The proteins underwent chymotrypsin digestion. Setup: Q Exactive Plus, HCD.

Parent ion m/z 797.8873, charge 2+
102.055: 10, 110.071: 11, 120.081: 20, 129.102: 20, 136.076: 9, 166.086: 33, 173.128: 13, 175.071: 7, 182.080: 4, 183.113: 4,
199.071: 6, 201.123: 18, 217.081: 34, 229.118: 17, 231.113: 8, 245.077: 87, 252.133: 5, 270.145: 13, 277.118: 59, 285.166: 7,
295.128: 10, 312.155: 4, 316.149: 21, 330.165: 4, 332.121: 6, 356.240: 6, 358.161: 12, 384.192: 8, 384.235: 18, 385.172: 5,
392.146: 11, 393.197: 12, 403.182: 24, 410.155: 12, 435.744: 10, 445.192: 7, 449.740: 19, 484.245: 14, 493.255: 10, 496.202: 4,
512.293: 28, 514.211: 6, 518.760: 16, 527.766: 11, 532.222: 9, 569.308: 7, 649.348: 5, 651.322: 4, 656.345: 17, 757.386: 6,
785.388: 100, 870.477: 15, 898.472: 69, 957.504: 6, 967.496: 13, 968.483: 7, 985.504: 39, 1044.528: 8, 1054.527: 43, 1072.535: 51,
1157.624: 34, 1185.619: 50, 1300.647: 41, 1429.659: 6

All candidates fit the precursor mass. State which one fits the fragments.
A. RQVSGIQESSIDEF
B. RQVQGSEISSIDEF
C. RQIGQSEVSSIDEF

Answer: B, RQVQGSEISSIDEF.

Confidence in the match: very strong
Annotated peaks: 102.055 [immonium E] | 120.081 [immonium F] | 166.086 [y1] | 173.128 [internal IS-CO] | 175.071 [internal SS] | 183.113 [internal IS-H2O] | 199.071 [internal SE-H2O] | 201.123 [internal IS] | 217.081 [internal SE] | 229.118 [internal ID] | 245.077 [internal DE] | 277.118 [y2-H2O] | 285.166 [b2] | 295.128 [y2] | 312.155 [internal SEI-H2O] | 316.149 [internal SID] | 330.165 [internal SEI] | 356.240 [a3] | 358.161 [internal IDE] | 384.192 [b7-H2O 2+] | 384.235 [b3] | 392.146 [y3-H2O] | 393.197 [b7 2+] | 403.182 [internal SSID] | 410.155 [y3] | 445.192 [internal SIDE] | 449.740 [b8 2+] | 493.255 [b9 2+] | 512.293 [b4] | 527.766 [b10-H2O 2+] | 569.308 [b5] | 656.345 [b6] | 785.388 [b7] | 870.477 [a8] | 898.472 [b8] | 957.504 [a9] | 967.496 [b9-H2O] | 968.483 [b9-NH3] | 985.504 [b9] | 1054.527 [b10-H2O] | 1072.535 [b10] | 1157.624 [a11] | 1185.619 [b11] | 1300.647 [b12]